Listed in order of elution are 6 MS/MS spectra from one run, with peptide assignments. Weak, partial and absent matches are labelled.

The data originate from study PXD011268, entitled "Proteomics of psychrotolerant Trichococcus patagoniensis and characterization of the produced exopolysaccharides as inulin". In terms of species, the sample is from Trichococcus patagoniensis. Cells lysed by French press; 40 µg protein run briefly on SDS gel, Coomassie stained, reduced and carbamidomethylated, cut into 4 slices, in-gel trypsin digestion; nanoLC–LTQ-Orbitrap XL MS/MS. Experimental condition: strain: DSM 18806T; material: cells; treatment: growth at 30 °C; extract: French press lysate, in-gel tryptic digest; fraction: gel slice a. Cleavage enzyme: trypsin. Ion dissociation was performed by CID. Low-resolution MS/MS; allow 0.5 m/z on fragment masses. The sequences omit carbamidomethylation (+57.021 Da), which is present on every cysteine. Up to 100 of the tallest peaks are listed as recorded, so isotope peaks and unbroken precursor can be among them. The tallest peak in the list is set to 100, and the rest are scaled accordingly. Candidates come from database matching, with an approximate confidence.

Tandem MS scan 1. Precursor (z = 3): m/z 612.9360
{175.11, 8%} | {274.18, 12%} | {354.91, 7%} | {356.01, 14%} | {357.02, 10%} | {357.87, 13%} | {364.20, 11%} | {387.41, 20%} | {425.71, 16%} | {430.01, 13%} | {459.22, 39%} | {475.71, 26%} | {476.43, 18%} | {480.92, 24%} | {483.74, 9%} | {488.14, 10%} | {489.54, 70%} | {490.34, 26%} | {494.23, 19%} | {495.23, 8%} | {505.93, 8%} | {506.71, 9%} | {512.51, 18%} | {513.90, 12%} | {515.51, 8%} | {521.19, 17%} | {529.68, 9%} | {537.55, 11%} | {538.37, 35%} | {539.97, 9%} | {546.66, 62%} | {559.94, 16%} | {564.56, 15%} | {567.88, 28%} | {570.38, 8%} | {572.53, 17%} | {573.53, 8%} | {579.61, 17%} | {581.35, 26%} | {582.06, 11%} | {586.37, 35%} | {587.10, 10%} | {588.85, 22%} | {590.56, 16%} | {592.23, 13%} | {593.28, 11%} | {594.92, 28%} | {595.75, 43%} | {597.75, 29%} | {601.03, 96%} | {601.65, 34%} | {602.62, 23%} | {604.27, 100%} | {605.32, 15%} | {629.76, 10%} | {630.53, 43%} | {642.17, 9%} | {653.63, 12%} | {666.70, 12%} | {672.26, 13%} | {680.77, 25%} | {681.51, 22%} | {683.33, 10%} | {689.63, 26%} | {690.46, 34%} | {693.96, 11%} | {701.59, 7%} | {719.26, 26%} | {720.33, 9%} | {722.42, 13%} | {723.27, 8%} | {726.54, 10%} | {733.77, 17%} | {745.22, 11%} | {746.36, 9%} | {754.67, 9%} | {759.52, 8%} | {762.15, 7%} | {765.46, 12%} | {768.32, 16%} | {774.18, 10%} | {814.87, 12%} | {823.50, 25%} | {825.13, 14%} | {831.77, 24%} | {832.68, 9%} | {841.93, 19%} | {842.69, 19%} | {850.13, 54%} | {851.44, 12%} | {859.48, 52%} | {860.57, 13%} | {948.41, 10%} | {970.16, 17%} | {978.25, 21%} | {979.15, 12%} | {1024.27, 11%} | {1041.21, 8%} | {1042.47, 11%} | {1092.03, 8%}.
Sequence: KAEM[Oxidation]QDMQNS[Formyl]GNGQVR (confidence 85%)
Calculated monoisotopic mass: 1835.7890 Da
Precursor neutral mass: 1835.786 Da
Identified fragments: 175.11 -> y1 | 274.18 -> y2 | 459.22 -> y4 | 630.53 -> y6 | 745.22 -> y7 | 859.48 -> y8 | 494.23 -> y9++ | 559.94 -> y10++ | 719.26 -> b6 | 850.13 -> b7 | 425.71 -> b7++ | 978.25 -> b8 | 489.54 -> b8++ | 546.66 -> b9++ | 831.77 -> b15++ | 604.27 -> b5 or b10++ | 720.33 -> b6 iso1 | 860.57 -> y8 iso1 | 979.15 -> b8 iso1

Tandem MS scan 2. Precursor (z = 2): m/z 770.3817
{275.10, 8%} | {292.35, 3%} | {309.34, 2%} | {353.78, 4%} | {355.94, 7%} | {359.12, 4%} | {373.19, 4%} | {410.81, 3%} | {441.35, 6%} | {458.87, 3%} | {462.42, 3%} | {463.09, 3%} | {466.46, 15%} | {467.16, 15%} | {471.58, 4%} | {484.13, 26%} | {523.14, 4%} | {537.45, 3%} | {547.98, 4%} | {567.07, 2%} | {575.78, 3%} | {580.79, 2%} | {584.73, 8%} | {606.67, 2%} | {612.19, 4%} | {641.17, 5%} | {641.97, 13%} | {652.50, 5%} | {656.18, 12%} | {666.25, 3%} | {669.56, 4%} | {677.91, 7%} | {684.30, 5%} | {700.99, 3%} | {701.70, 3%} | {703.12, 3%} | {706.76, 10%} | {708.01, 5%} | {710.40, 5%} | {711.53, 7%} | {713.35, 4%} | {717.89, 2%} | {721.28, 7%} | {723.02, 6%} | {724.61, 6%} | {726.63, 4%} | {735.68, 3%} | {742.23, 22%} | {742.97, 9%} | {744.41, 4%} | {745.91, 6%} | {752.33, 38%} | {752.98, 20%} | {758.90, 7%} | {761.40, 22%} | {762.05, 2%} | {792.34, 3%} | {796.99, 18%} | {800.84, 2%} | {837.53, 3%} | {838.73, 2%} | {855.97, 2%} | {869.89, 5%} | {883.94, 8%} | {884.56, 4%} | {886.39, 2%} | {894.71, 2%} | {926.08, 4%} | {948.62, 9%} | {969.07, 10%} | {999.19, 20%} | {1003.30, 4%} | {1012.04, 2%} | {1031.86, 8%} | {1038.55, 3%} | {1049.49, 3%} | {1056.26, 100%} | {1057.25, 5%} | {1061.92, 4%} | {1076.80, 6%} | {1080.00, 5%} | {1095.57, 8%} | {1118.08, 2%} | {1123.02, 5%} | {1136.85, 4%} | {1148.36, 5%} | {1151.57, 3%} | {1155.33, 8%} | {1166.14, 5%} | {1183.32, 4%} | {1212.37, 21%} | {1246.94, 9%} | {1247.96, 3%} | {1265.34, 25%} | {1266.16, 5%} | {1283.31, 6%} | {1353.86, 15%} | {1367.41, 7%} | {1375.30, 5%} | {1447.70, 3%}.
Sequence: GQAAGVGN[Deamidated]SIM[Oxidation]YVGAK (confidence 99%)
Calculated monoisotopic mass: 1538.7399 Da
Precursor neutral mass: 1538.749 Da
Identified fragments: 275.10 -> y3 | 684.30 -> y6 | 796.99 -> y7 | 999.19 -> y9 | 1056.26 -> y10 | 1155.33 -> y11 | 1212.37 -> y12 | 641.97 -> y13++ | 742.23 -> y15++ | 484.13 -> b6 | 656.18 -> b8 | 742.97 -> b9 | 1003.30 -> b11 | 1265.34 -> b13 | 467.16 -> b6-NH3 | 523.14 -> b7-H2O | 1148.36 -> b12-H2O | 761.40 -> precursor-H2O++ | 1057.25 -> y10 iso1 | 1266.16 -> b13 iso1

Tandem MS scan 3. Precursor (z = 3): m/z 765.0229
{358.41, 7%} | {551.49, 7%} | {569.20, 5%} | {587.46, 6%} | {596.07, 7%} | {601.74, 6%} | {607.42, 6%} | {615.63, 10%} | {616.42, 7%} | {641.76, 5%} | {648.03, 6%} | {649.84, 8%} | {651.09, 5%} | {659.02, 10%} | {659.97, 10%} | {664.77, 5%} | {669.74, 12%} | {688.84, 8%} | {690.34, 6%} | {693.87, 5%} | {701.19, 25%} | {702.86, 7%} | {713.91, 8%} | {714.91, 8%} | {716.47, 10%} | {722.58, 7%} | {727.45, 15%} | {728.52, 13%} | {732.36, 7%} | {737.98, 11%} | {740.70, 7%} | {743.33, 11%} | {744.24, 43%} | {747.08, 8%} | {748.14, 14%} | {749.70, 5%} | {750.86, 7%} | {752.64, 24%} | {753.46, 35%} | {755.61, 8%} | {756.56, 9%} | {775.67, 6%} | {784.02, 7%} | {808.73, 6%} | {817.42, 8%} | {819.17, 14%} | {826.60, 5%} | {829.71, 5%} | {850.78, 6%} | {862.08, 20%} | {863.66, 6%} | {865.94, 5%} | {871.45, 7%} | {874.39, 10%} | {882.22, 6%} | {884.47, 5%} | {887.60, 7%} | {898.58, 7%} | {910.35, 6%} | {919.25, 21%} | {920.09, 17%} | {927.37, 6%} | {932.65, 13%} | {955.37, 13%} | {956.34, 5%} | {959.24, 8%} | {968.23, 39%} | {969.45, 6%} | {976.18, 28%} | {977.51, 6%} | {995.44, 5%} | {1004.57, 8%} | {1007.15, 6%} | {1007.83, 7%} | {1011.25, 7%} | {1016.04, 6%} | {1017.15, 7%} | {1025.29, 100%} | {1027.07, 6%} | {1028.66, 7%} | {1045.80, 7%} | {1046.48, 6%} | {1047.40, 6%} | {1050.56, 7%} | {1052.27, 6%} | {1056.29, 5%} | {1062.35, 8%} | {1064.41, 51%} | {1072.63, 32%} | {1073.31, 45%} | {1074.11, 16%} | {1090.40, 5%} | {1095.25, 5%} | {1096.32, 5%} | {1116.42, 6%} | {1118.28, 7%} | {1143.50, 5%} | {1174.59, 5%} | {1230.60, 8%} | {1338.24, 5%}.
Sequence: DADRLAELAFEDQCT[Formyl]TANPK (confidence 60%); else DADRLAELAFEDQCTT[Formyl]ANPK (confidence 30%)
The fragments leave the site open.
Precursor neutral mass: 2292.047 Da
Identified fragments, taking the likeliest candidate: 819.17 -> y7 | 1062.35 -> y9 | 669.74 -> y11++ | 862.08 -> y15++ | 884.47 -> b8 | 955.37 -> b9 | 737.98 -> b13++ | 968.23 -> b17++ | 1025.29 -> b18++ | 743.33 -> a7 | 956.34 -> b9 iso1

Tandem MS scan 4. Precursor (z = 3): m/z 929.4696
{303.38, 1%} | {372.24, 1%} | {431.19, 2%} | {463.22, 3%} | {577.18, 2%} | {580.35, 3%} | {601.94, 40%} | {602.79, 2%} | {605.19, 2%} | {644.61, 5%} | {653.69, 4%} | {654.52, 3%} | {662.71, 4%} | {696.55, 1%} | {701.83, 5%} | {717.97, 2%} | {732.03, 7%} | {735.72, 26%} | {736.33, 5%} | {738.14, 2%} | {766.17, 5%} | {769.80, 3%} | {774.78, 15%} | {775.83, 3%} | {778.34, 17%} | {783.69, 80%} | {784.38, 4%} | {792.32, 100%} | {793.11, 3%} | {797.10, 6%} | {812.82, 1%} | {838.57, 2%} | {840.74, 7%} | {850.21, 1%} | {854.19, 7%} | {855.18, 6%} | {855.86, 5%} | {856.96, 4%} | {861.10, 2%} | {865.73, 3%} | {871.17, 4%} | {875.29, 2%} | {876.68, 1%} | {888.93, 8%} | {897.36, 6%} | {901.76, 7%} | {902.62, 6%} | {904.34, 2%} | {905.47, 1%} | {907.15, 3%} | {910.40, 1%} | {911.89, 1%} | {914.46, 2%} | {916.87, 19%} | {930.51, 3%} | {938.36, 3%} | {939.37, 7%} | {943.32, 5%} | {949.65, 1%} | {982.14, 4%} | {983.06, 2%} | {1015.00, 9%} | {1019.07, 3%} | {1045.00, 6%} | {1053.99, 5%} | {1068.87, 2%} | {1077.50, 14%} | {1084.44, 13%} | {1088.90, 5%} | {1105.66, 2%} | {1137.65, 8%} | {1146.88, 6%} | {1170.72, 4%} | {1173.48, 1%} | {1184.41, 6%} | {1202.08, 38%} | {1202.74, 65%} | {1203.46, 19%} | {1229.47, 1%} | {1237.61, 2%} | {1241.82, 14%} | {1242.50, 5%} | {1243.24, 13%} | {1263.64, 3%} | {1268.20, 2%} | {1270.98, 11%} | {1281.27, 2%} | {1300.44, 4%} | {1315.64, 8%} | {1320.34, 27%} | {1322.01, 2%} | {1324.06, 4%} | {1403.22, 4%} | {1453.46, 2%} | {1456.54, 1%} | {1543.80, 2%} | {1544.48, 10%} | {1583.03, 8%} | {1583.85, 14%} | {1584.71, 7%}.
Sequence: DQNHSLELGSNQFIPGFEEQLVGVK as its M+1 isotope (confidence 75%)
Precursor neutral mass: 2785.387 Da (M+1 peak)
Identified fragments: 901.76 -> y8 | 1105.66 -> y10 | 1202.74 -> y11 | 601.94 -> y11++ | 732.03 -> y13++ | 735.72 -> b13++ | 1583.85 -> b14 | 792.32 -> b14++ | 943.32 -> b17++ | 1270.98 -> b23++ | 1320.34 -> b24++ | 916.87 -> y17-NH3++ | 783.69 -> b14-H2O++ | 1584.71 -> b14 iso1

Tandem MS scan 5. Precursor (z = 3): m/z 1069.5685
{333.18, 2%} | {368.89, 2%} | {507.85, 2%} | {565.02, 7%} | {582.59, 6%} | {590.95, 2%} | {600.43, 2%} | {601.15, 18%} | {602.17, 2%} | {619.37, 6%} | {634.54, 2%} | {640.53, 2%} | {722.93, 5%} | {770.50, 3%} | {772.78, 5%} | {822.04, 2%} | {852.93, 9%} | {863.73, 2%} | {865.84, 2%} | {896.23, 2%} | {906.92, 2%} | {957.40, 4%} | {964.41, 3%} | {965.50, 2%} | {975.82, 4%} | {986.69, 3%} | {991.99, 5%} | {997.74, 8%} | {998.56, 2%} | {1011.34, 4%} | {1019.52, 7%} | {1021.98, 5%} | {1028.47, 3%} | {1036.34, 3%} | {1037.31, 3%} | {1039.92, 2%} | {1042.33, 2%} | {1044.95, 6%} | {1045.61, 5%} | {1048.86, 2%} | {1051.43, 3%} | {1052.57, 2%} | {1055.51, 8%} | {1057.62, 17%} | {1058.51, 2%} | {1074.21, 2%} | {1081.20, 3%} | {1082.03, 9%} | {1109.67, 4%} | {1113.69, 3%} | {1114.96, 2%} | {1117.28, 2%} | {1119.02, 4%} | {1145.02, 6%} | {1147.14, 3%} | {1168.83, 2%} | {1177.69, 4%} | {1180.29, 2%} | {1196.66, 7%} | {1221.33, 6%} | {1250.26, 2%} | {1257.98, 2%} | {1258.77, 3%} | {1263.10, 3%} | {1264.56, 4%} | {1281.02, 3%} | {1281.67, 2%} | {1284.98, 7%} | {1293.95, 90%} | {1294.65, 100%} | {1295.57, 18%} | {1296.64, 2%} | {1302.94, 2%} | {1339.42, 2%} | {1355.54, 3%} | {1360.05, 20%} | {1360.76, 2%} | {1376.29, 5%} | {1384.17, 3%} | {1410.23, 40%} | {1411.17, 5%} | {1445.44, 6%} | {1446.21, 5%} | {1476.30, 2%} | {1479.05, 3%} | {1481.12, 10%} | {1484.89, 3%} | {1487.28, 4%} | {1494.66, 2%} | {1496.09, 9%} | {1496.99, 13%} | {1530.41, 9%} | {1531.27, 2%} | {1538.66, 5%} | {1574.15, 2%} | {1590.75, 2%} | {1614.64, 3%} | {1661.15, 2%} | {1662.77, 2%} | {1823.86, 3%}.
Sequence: TLTATMPVYLNALSGEGVHVVTVN[Deamidated]EYLASR (confidence 70%); else TLTATMPVYLNALSGEGVHVVTVNEYLASR as its M+1 isotope (confidence 15%); else TLTATMPVYLN[Deamidated]ALSGEGVHVVTVNEYLASR (confidence 5%)
The extra dalton could be deamidation or an isotope peak.
Precursor neutral mass: 3205.684 Da
Identified fragments, taking the likeliest candidate: 1196.66 -> y22++ | 1294.65 -> y24++ | 1360.05 -> y25++ | 1410.23 -> y26++ | 1496.99 -> y28++ | 619.37 -> b6 | 1662.77 -> b16 | 601.15 -> b6-H2O or y17-NH3+++

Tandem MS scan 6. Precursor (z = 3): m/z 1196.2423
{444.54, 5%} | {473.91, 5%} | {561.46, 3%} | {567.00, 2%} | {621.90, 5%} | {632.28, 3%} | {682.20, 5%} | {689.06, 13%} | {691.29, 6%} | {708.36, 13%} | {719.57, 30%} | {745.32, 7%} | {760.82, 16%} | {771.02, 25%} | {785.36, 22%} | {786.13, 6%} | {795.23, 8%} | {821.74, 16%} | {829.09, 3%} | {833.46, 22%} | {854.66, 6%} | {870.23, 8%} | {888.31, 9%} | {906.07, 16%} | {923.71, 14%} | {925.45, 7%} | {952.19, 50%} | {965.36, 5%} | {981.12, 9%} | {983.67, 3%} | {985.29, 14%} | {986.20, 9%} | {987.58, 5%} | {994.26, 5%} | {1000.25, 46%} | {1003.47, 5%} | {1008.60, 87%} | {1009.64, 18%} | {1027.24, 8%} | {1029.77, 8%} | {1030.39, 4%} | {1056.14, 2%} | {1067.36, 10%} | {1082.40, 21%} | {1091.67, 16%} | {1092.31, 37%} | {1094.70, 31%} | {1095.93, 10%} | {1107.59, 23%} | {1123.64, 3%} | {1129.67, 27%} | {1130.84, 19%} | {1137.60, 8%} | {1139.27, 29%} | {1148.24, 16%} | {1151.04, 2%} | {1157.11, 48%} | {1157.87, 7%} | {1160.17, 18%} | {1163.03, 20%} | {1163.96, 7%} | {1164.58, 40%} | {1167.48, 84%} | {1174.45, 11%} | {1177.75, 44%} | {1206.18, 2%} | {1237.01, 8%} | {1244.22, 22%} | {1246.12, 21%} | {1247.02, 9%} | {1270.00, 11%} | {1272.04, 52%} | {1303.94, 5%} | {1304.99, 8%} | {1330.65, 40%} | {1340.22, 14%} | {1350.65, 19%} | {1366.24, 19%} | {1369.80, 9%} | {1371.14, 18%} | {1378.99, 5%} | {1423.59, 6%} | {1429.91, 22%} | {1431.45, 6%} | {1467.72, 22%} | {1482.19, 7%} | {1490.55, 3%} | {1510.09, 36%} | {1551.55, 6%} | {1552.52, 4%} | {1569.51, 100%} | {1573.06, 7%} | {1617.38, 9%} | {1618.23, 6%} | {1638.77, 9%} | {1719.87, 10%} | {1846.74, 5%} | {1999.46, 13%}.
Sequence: HIFEEVVAGISGYGNCIGIPTVGGETVFDPCYK as its M+1 isotope (confidence 99%)
Calculated monoisotopic mass: 3584.6956 Da
Precursor neutral mass: 3585.705 Da (M+1 peak)
Identified fragments: 682.20 -> y5 | 1569.51 -> y14 | 785.36 -> y14++ | 870.23 -> y16++ | 1092.31 -> y20++ | 1174.45 -> y21++ | 1246.12 -> y23++ | 854.66 -> b7 | 925.45 -> b8 | 1846.74 -> b17 | 952.19 -> b18++ | 1510.09 -> b29++ | 1638.77 -> b31++ | 1164.58 -> b11-H2O | 1000.25 -> b19-H2O++